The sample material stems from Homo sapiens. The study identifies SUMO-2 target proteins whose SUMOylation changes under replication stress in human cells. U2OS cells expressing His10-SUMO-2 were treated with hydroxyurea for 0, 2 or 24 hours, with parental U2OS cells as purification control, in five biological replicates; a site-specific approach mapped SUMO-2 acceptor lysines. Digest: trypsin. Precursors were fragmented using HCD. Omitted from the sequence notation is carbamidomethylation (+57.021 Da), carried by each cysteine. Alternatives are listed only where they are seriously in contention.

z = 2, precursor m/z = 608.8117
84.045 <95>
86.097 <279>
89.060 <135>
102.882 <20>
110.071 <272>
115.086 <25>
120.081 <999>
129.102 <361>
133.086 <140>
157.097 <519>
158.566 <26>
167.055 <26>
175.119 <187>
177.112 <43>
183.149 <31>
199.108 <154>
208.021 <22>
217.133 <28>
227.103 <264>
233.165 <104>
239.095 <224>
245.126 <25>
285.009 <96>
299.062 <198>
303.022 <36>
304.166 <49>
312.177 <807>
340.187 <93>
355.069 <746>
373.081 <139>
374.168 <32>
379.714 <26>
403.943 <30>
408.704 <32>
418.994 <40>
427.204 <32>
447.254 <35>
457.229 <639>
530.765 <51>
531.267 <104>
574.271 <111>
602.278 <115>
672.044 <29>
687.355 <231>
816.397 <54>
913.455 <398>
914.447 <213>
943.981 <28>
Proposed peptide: (carb)-LFPELFDHR
ID confidence: 99%
PTMs: carbamylation on the N-terminus; Molecular formula: C57H81N15O15; Calculated monoisotopic mass: 1215.6037 Da; Error: +4.3 ppm; Bond coverage: 8 of 8; Taxon: Homo sapiens; Measured neutral mass: 1215.609 Da; Residues the ladder does not order: none
Explained peaks: 120.08 = imm(F), 312.18 = y2, 457.23 = y7++, 157.10 = b1, 913.46 = y7, 129.10 = a1, 86.10 = imm(L/I), 110.07 = imm(H), 227.10 = internal PE, 687.36 = y5, 175.12 = y1, 199.11 = internal PE-CO, 602.28 = internal PELFD, 574.27 = y4, 84.05 = imm(E-H2O), 340.19 = internal PEL, 816.40 = y6, 530.77 = y8++, 304.17 = b2, 427.20 = y3, 408.70 = y6++, 374.17 = internal FPE, 217.13 = internal FP-CO, 245.13 = internal FP